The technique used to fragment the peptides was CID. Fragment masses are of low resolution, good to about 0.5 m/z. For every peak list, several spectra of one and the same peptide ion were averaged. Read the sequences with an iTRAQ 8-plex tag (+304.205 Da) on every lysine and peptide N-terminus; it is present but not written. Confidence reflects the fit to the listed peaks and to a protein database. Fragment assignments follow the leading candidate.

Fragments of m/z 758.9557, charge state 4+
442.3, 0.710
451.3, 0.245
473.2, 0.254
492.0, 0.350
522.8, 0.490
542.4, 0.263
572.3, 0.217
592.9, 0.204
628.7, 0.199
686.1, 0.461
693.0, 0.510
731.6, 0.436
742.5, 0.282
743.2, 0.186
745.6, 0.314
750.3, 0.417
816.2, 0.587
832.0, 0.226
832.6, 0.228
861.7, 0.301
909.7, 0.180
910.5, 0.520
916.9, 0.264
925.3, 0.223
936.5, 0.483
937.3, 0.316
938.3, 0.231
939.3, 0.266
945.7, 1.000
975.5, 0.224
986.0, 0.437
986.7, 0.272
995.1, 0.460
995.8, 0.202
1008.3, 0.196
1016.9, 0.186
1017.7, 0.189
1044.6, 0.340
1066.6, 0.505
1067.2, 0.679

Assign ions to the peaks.
451.3 is y1 +K, 492.0 is y3 2+ +VK, 542.4 is y4 2+ +T, 592.9 is y5 2+ +T, 628.7 is y6 2+ +A, 686.1 is y7 2+ +D, 742.5 is y8 2+ +L, 816.2 is y9 2+ +F, 916.9 is y11 2+ +TT, 995.1 is y13 2+ +VG, 832.0 is b13 2+, 925.3 is b15 2+ +DA, 975.5 is b16 2+ +T, 693.0 is b11-H2O 2+, 945.7 is y12 2+ or b6, 1044.6 is b7 or y14 2+

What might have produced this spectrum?
SLPTELVVGTTFLDATTVKK
Assignment confidence: 99%

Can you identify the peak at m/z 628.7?
For m/z 628.7, the assignment is y6 2+: the last 6 residues (ATTVKK), charge 2+.

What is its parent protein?
Germin-like protein subfamily 3 member 1 (GLP1, P94040), residues 180 to 199.

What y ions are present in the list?
y1, y3, y4, y5, y6, y7, y8, y9, y11 and y13.